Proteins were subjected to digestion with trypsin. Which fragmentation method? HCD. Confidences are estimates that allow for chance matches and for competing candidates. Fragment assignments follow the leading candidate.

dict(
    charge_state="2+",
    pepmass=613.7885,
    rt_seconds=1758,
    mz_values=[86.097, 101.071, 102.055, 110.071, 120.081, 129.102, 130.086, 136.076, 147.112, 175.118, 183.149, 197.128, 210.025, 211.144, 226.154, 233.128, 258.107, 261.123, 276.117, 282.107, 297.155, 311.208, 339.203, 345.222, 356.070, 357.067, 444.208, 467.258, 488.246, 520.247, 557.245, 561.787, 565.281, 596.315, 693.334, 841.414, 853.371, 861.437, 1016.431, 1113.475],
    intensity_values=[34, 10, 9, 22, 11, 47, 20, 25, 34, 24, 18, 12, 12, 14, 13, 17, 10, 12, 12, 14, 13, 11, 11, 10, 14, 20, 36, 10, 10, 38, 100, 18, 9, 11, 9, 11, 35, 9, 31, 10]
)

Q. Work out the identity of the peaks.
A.
ion	m/z
y1	147.112
y5	565.281
y6	693.334
y7	853.371
y8	1016.431
y9	1113.475
y9²⁺	557.245
b2	211.144
y1-H2O	129.102
y1-NH3	130.086
a2	183.149
int(PY-CO)	233.128
int(PY)	261.123
L/I immonium	86.097
Q immonium	101.071
E immonium	102.055
Y immonium	136.076

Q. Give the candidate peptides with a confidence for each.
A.
- LPYC[Carbamidomethyl]QTSTEK (high, 99%)

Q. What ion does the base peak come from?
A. The ion y9²⁺ gives the peak at m/z 557.245; it corresponds to the last 9 residues (PYCQTSTEK), charge 2+.